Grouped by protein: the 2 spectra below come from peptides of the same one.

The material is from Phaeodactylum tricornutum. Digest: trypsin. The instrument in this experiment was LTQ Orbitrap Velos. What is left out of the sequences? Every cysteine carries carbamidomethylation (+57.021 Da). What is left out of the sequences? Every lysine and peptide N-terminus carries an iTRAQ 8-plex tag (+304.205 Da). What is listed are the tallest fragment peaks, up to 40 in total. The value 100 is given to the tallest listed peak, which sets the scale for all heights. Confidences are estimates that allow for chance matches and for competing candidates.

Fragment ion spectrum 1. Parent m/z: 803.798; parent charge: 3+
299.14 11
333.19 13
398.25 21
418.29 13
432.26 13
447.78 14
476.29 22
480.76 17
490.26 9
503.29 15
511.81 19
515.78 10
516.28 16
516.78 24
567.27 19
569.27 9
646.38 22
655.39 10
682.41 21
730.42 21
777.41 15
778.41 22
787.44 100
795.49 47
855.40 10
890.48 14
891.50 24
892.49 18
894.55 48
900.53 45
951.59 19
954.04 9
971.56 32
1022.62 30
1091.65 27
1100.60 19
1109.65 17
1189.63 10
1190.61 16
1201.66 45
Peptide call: LTYLVGASVTEALGNLAVASR
P(correct): 99%
Fragment assignments:
299.14 11 ?
333.19 13 y3
398.25 21 ?
418.29 13 b1
432.26 13 y4
447.78 14 ?
476.29 22 ?
480.76 17 ?
490.26 9 ?
503.29 15 y5
511.81 19 ?
515.78 10 ?
516.28 16 ?
516.78 24 ?
567.27 19 ?
569.27 9 ?
646.38 22 ?
655.39 10 ?
682.41 21 b3
730.42 21 y7
777.41 15 ?
778.41 22 ?
787.44 100 y8
795.49 47 b4
855.40 10 ?
890.48 14 ?
891.50 24 ?
892.49 18 ?
894.55 48 b5
900.53 45 y9
951.59 19 b6
954.04 9 ?
971.56 32 y10
1022.62 30 b7
1091.65 27 b8-H2O
1100.60 19 y11
1109.65 17 b8
1189.63 10 ?
1190.61 16 ?
1201.66 45 y12

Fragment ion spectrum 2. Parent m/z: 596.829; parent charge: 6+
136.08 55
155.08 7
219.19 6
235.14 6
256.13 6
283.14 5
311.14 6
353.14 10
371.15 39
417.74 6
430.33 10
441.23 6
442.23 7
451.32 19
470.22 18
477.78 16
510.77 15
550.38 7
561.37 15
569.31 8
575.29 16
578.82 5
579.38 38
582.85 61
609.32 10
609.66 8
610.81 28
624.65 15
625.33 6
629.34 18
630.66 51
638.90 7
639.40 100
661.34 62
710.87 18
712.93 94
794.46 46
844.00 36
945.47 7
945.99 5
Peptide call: EGPRPLPLLFYVPGTDVVTAEGEHM(+15.99)VK
P(correct): 99%
Fragment assignments:
136.08 55 imm. Y
155.08 7 int(GP)
219.19 6 ?
235.14 6 ?
256.13 6 int(PGT)
283.14 5 int(FY-CO)
311.14 6 int(FY)
353.14 10 ?
371.15 39 int(PGTD)
417.74 6 y4++
430.33 10 ?
441.23 6 y9+++
442.23 7 ?
451.32 19 y1
470.22 18 int(PGTDV)
477.78 16 b6++
510.77 15 y6++
550.38 7 y2
561.37 15 ?
569.31 8 ?
575.29 16 y7++
578.82 5 y8-CH4SO++
579.38 38 ?
582.85 61 b8++
609.32 10 ?
609.66 8 ?
610.81 28 y8++
624.65 15 ?
625.33 6 ?
629.34 18 y9-CH4SO++
630.66 51 y15+++
638.90 7 ?
639.40 100 b9++
661.34 62 y9++
710.87 18 y10++
712.93 94 b10++
794.46 46 b11++
844.00 36 b12++
945.47 7 y15++
945.99 5 ?

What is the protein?
ATP-dependent RNA helicase (PHATRDRAFT_43245, B7FR43).

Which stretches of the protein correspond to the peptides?
EGPRPLPLLFYVPGTDVVTAEGEHMVK (441-467), LTYLVGASVTEALGNLAVASR (1067-1087).

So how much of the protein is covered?
Coverage by residue: 48 of 1392 (3%).